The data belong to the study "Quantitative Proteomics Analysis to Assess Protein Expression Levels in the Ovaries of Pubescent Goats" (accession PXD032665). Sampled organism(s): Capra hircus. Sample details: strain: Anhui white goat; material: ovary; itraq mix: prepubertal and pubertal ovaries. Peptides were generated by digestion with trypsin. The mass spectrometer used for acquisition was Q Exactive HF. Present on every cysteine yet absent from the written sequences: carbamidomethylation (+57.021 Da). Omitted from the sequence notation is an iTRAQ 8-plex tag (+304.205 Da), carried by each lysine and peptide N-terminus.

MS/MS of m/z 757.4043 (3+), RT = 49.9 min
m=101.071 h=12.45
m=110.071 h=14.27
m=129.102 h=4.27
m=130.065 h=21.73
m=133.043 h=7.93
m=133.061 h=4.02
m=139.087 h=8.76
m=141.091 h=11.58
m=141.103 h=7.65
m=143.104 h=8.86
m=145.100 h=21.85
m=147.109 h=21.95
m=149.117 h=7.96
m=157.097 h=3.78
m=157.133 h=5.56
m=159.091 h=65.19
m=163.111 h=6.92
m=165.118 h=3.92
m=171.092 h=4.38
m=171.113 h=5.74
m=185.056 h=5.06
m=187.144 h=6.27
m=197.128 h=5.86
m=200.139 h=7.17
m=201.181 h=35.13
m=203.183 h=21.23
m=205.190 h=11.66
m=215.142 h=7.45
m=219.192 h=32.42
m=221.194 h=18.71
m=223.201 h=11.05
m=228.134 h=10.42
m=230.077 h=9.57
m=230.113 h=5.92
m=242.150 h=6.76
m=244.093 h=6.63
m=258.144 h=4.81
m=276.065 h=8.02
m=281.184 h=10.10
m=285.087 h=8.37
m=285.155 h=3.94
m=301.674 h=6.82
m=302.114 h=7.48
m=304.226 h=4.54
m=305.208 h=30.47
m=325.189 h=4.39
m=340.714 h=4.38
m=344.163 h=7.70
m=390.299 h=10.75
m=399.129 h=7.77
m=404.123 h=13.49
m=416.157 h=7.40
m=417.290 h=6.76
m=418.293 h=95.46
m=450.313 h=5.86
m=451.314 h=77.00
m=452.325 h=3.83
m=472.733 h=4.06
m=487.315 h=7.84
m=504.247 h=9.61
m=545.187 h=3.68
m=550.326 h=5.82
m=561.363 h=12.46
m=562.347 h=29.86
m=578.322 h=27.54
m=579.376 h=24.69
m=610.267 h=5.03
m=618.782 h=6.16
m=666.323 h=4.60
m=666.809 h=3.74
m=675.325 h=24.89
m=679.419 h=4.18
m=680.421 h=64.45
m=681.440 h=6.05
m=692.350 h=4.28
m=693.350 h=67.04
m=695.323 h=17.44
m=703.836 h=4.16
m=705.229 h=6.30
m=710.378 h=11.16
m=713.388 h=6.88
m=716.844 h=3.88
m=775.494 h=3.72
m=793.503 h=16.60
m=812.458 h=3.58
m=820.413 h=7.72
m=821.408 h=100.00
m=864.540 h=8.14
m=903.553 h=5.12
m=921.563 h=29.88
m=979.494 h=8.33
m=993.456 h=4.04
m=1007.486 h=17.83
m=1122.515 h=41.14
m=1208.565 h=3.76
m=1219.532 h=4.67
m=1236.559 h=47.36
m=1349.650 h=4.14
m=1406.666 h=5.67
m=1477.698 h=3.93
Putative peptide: ICDQWDNLGALTQK
Match probability: 0.99
PTMs: only the fixed ones
Molecular formula: C85[13C]14H160N26[15N]2O30S
Explained intensity: 64%
Bond coverage: 13 of 13
Peak assignments: 101.071 -> imm(Q); 133.043 -> imm(C(cam)); 159.091 -> imm(W); 171.113 -> LG internal; 200.139 -> NL-CO internal; 228.134 -> NL internal; 230.077 -> DN internal; 230.113 -> TQ internal; 242.150 -> LGA internal; 244.093 -> DQ internal; 276.065 -> CD internal; 285.155 -> NLG internal; 302.114 -> WD internal; 305.208 -> whole tag; 340.714 -> y3(2+); 390.299 -> a1; 404.123 -> CDQ internal; 416.157 -> WDN internal; 418.293 -> b1; 451.314 -> y1; 550.326 -> a2; 561.363 -> y2-H2O; 562.347 -> y2-NH3; 578.322 -> b2; 579.376 -> y2; 680.421 -> y3; 693.350 -> b3; 775.494 -> y4-H2O; 793.503 -> y4; 821.408 -> b4; 864.540 -> y5; 903.553 -> y6-H2O; 921.563 -> y6; 979.494 -> a5; 1007.486 -> b5; 1122.515 -> b6; 1208.565 -> a7; 1219.532 -> b7-NH3; 1236.559 -> b7; 1349.650 -> b8; 1406.666 -> b9; 1477.698 -> b10